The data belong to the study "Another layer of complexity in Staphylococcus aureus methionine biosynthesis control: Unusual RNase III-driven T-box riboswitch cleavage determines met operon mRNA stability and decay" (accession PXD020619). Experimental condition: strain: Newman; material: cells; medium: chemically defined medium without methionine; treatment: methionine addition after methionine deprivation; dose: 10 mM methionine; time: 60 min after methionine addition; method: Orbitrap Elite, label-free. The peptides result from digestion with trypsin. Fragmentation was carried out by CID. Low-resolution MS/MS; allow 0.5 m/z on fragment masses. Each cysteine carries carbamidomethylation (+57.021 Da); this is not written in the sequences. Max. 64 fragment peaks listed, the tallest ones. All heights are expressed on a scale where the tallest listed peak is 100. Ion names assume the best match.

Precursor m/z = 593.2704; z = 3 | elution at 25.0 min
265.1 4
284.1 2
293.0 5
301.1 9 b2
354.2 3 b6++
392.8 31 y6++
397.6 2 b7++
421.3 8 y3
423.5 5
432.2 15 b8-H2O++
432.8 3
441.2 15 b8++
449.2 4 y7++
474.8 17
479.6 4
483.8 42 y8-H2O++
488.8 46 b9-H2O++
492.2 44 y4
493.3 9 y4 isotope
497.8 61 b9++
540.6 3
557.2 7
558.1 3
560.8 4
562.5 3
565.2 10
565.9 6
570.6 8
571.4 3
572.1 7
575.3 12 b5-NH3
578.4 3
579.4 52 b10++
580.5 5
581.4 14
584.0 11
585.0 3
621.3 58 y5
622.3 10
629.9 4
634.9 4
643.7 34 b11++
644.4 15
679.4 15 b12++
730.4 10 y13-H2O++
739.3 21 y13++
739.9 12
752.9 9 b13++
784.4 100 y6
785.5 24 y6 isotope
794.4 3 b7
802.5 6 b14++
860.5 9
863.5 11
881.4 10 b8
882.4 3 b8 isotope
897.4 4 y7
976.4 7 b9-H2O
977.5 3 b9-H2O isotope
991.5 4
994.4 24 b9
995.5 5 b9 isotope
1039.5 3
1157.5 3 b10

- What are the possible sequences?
  YHPHGDSSIYEAM(ox)VR
Confidence: 0.99